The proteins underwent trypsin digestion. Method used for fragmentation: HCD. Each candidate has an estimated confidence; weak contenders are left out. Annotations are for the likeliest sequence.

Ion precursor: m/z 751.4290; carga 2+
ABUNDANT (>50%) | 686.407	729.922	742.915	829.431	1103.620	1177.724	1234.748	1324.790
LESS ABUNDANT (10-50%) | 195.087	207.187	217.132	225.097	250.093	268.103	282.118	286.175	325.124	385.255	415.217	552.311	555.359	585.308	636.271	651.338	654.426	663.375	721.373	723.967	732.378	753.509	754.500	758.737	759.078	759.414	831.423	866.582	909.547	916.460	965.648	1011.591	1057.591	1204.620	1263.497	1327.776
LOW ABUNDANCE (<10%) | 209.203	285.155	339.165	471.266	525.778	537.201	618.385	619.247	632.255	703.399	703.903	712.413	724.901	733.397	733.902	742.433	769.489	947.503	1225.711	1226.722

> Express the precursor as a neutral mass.
1500.843 Da; that is (m/z − 1.00728) times 2.

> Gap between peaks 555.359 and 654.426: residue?
gap=99.067; residue=valine (V); residue mass=99.068

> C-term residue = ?
R (arginine).

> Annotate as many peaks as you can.
HG internal 195.087, b2-H2O 250.093, b2 268.103, b3 325.124, b5 537.201, y5 555.359, b6 636.271, y6 654.426, y13 2+ 686.407, p-NH3 2+ 742.915, y8 866.582, y9 965.648, y11 1177.724, y12 1234.748

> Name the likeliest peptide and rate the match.
#1 [+43.0058]-SHGPDVIVVGPLLR - high

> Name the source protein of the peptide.
Zinc finger transcription factor Trps1 (TRPS1, Q9UHF7), residues 535 to 548.

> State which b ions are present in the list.
b2, b3, b5 and b6.